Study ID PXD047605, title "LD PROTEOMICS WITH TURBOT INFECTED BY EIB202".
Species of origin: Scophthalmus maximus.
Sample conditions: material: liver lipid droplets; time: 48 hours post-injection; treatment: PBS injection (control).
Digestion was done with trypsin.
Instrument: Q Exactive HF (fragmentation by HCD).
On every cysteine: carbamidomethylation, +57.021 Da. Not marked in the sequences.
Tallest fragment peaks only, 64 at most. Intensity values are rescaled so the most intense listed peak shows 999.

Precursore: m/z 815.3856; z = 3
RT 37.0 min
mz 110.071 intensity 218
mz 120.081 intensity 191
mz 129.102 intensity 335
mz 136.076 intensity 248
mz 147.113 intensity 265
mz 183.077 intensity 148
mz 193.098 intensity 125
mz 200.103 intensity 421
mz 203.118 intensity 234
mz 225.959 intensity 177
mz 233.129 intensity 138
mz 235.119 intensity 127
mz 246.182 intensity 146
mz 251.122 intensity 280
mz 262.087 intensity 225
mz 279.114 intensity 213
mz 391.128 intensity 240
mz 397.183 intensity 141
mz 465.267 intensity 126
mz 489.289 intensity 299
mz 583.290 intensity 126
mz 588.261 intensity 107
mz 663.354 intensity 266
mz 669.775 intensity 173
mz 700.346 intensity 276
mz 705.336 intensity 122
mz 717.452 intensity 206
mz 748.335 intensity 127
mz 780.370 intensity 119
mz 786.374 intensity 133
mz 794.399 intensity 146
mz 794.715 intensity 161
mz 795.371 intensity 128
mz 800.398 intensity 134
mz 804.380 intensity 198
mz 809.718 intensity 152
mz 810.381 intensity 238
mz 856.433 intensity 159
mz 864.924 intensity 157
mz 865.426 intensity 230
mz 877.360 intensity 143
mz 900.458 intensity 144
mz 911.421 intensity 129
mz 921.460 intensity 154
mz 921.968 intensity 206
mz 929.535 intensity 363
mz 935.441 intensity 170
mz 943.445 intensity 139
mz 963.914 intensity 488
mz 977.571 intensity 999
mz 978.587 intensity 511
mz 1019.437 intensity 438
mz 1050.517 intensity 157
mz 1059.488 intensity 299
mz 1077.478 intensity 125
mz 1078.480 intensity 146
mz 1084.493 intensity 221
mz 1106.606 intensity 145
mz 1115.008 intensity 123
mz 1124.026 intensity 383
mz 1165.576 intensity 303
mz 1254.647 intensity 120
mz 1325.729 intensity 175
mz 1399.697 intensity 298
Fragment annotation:
m/z 147.11: y_1+ +K
m/z 246.18: y_2+ +V
m/z 717.45: y_7+
m/z 977.57: y_9+ +PY
m/z 489.29: y_9++
m/z 1106.61: y_10+ +E
m/z 1165.58: y_20++
m/z 877.36: b_7+
m/z 1077.48: b_9+ +TV
m/z 669.78: b_11++ +NM(ox)
m/z 129.10: y_1-H2O+
m/z 809.72: parent-NH3+++
m/z 391.13: internal-NM(ox)E
m/z 110.07: Imm-H
m/z 136.08: Imm-Y
m/z 1078.48: b_9+ iso1
Call: NSYM(ox)HDITVNM(ox)EPYTASVIVK
Match confidence: 0.90
Mods: oxidation on M4 and oxidation on M11 | Formula: C106H166N26O36S2 | Bonds covered: 8 of 20 | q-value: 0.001 | Measured neutral mass: 2443.135 Da | Order taken from the database: S2-I7, T8-V9, N10-M11, P13-Y14, T15-I19